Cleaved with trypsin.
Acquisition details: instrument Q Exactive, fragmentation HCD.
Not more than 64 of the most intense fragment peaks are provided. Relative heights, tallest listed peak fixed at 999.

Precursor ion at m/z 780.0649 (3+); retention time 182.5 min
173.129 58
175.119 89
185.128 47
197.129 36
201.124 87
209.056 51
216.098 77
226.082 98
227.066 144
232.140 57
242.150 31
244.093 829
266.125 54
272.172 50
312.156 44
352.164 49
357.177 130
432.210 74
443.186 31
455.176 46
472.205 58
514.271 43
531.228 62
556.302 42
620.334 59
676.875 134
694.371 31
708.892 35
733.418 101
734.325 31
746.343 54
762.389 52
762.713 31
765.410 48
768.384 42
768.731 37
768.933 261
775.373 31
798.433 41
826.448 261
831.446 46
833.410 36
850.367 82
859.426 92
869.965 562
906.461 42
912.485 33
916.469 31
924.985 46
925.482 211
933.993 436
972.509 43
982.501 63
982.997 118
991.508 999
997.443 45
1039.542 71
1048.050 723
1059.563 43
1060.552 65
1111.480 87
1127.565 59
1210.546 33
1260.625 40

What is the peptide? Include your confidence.
DQLDQSDALLQALEQRPQNR, confident, 99%

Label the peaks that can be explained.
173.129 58 n/a
175.119 89 y1
185.128 47 internal-AL
197.129 36 n/a
201.124 87 n/a
209.056 51 n/a
216.098 77 a2
226.082 98 b2-18
227.066 144 b2-17
232.140 57 n/a
242.150 31 internal-QL
244.093 829 b2
266.125 54 n/a
272.172 50 n/a
312.156 44 n/a
352.164 49 n/a
357.177 130 b3
432.210 74 n/a
443.186 31 n/a
455.176 46 b4-17
472.205 58 b4
514.271 43 y4
531.228 62 n/a
556.302 42 y9(2+)
620.334 59 y10(2+)
676.875 134 y11(2+)
694.371 31 n/a
708.892 35 n/a
733.418 101 y12(2+)
734.325 31 n/a
746.343 54 n/a
762.389 52 n/a
762.713 31 n/a
765.410 48 n/a
768.384 42 n/a
768.731 37 n/a
768.933 261 y13(2+)
775.373 31 n/a
798.433 41 y6
826.448 261 y14(2+)
831.446 46 n/a
833.410 36 n/a
850.367 82 n/a
859.426 92 n/a
869.965 562 y15(2+)
906.461 42 n/a
912.485 33 n/a
916.469 31 n/a
924.985 46 y16-18(2+)
925.482 211 y16-17(2+)
933.993 436 y16(2+)
972.509 43 n/a
982.501 63 y17-18(2+)
982.997 118 y17-17(2+)
991.508 999 y17(2+)
997.443 45 n/a
1039.542 71 y18-17(2+)
1048.050 723 y18(2+)
1059.563 43 n/a
1060.552 65 n/a
1111.480 87 n/a
1127.565 59 n/a
1210.546 33 n/a
1260.625 40 n/a

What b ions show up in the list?
b2, b3 and b4.